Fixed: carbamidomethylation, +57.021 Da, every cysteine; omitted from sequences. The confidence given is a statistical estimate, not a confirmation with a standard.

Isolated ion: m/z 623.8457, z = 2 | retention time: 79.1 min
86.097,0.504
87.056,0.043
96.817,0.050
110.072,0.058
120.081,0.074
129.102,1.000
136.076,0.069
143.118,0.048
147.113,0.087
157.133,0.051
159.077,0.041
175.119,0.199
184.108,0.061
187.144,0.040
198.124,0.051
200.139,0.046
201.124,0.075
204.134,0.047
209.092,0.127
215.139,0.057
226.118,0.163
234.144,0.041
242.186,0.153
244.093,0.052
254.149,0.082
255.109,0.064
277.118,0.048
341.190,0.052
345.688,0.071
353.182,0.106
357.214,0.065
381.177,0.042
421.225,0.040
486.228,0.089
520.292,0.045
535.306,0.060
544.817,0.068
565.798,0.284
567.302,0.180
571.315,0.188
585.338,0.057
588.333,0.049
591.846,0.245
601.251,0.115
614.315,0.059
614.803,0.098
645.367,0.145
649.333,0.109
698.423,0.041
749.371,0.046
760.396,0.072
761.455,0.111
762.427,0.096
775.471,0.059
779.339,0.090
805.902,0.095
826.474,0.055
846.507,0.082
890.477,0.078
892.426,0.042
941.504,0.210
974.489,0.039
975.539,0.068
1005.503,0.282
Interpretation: LKDQLEVVM[Oxidation]R (prob. 99%)
Mass error: +1.4 ppm
Explained intensity: 35%
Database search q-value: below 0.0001
Neutral mass: 1245.677 Da
Stretches of unproven order: V8-M9
Fragment assignments:
| m/z | ion |
|---|---|
| 175.119 | y1 |
| 421.225 | y3 |
| 520.292 | y4 |
| 649.333 | y5 |
| 762.427 | y6 |
| 890.477 | y7 |
| 1005.503 | y8 |
| 567.302 | y9^2 |
| 242.186 | b2 |
| 357.214 | b3 |
| 826.474 | b7 |
| 585.338 | y5-CH4SO |
| 698.423 | y6-CH4SO |
| 941.504 | y8-CH4SO |
| 535.306 | y9-CH4SO^2 |
| 591.846 | precursor-CH4SO^2 |
| 86.097 | imm. L/I |

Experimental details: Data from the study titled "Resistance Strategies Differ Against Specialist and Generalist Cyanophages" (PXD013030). Recorded for this sample: organism: Synechococcus; treatment: cyanophage infection. Peptides were generated by digestion with trypsin. Instrument: Q Exactive (fragmentation by HCD).